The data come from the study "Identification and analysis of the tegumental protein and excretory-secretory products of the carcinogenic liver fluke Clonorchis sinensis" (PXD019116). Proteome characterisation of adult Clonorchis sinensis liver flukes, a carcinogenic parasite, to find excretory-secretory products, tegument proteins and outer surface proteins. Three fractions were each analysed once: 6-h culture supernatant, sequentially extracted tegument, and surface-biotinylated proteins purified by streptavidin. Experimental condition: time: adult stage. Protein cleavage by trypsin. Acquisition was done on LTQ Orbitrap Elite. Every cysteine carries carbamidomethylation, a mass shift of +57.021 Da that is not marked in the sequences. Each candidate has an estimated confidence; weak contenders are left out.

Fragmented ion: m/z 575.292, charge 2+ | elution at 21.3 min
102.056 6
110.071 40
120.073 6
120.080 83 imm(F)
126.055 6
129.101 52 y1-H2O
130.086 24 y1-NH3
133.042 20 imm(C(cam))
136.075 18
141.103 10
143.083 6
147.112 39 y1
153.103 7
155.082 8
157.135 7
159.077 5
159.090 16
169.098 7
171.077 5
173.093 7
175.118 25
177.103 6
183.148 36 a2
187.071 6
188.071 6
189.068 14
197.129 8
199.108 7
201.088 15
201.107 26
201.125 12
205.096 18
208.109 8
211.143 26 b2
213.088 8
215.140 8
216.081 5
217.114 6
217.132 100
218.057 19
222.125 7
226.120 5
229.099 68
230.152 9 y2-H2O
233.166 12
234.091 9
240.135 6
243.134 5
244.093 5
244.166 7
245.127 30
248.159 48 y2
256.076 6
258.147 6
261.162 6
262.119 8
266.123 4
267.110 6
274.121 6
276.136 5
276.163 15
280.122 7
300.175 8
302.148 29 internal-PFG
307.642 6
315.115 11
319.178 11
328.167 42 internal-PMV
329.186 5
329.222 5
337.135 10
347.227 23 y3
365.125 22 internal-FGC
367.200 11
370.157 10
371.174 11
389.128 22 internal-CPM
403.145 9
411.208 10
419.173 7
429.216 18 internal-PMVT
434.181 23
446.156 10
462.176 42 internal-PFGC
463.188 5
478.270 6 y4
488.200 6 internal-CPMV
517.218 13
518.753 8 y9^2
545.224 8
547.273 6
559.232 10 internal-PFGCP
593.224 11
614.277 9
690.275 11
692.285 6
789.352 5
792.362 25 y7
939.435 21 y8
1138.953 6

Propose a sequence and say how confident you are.
LPFGCPMVTK (firm, 99%)